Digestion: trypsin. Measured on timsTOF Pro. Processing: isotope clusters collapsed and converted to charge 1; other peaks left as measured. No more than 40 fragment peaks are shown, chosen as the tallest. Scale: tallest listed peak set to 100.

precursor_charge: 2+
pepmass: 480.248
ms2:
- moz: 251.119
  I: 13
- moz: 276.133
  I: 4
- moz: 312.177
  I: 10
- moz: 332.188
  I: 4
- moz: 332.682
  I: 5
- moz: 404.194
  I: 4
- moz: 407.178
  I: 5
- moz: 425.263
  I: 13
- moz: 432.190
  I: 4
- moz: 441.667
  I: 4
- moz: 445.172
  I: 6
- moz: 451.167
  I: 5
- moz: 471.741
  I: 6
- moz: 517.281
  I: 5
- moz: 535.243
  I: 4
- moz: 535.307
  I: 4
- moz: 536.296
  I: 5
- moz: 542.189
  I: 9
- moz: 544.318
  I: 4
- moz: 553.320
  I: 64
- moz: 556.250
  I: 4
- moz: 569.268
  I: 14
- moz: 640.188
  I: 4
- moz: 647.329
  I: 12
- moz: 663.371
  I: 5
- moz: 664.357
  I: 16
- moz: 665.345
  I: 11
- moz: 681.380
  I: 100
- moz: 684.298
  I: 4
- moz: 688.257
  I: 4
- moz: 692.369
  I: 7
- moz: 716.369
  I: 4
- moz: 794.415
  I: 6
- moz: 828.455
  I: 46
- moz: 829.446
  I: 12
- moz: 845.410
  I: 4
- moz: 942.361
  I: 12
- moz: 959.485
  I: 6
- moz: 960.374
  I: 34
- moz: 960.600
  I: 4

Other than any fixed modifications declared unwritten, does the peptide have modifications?
No modifications to list.

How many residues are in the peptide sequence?
A total of 7 residues.

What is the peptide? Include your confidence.
* MFQQIHR 99%

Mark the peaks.
y5+ at 681.380; y4+ at 553.320; y6+ at 828.455; y5-NH3+ at 664.357; y3+ at 425.263; a2+ at 251.119; y2+ at 312.177; p-NH3++ at 471.741; p+ at 959.485; y4-NH3+ at 536.296; internal-FQQI at 517.281; b3+ at 407.178; y5-NH3++ at 332.682; internal-FQ at 276.133; b4+ at 535.243; internal-FQQ at 404.194

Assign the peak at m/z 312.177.
m/z 312.177 is identified as y2+, representing the last 2 residues (HR), charge 1+.

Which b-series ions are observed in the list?
b3 and b4.

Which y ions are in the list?
y2, y3, y4, y5 and y6.